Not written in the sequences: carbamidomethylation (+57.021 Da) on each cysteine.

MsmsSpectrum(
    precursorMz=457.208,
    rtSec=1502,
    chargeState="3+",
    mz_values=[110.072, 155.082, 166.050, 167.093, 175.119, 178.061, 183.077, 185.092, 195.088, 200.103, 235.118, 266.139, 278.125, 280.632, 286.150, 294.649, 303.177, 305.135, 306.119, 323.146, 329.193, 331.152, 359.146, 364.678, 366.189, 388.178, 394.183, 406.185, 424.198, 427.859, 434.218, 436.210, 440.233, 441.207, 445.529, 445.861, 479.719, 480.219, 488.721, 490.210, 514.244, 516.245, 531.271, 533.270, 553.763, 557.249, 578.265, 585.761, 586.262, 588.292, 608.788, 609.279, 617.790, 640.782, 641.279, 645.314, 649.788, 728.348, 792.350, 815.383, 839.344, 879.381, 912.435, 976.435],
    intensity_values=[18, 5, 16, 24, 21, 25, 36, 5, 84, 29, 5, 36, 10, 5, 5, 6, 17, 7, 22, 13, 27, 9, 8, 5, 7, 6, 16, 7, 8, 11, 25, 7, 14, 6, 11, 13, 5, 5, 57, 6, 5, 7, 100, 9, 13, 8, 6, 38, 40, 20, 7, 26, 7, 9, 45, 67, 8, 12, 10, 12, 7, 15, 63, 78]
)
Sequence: AQGHPSM(ox)GGPMQR (99%)
Share of listed intensity explained: 79%; Bonds covered: 12 of 12; Order not fixed by the main ion series: none
Annotation:
y4 531.271
GH internal 195.088
y9 976.435
y6 645.314
y9-CH4SO 912.435
y9^2 488.721
y12-NH3^2 641.279
y11^2 iso1 586.262
y11^2 585.761
y4^2 266.139
b2-NH3 183.077
b2 200.103
y3 434.218
GH-CO internal 167.093
y1 175.119
y5 588.292
H immonium 110.072
y2 303.177
b4 394.183
y8 879.381
QGH internal 323.146
y11-CH4SO^2 553.763
y8-CH4SO 815.383
y7-CH4SO 728.348
y7 792.350
y12-H2O^2 640.782
y12^2 649.788
y10^2 557.249
a4 366.189
b9 839.344
y12-CH4SO^2 617.790
y5^2 294.649
b6 578.265
GP internal 155.082
y9-H2O^2 iso1 480.219
HP internal 235.118
y9-H2O^2 479.719
b6-H2O^2 280.632
y4-NH3 514.244
PS internal 185.092
y2-NH3 286.150

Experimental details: The sample was prepared from Homo sapiens. The proteins were cleaved with trypsin. MS/MS fragmentation: HCD.